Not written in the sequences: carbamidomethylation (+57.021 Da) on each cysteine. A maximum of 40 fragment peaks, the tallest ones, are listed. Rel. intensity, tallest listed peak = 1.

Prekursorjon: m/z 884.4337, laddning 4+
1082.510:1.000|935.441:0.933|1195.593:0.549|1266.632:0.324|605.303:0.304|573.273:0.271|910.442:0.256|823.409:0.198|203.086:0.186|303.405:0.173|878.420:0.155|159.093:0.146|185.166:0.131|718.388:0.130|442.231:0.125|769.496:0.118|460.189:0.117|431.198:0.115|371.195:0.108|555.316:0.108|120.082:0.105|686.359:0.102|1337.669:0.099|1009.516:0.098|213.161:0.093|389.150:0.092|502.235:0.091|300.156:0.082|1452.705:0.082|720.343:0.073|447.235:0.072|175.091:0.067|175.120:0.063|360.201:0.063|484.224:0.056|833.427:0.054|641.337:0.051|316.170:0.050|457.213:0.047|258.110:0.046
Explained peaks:
mz,ion
120.082,immonium F
159.093,immonium W
175.120,y1
185.166,a2
213.161,b2
442.231,int VLDN
502.235,int EWVS
555.316,b5
823.409,y7
910.442,y8
1009.516,y9
1082.510,y19++
1195.593,y10
Putative peptide: LVLDNGSAASATGDVHGNIDGVFEWVSPEGEHVR
Chance of being right: 60%
Other contenders: another sequence or form (40%)
Neutral mass: 3533.706 Da

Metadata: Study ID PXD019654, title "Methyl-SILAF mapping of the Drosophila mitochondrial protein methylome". Sample from Drosophila melanogaster. Enzyme used for proteolysis: trypsin. Fragmentation: HCD.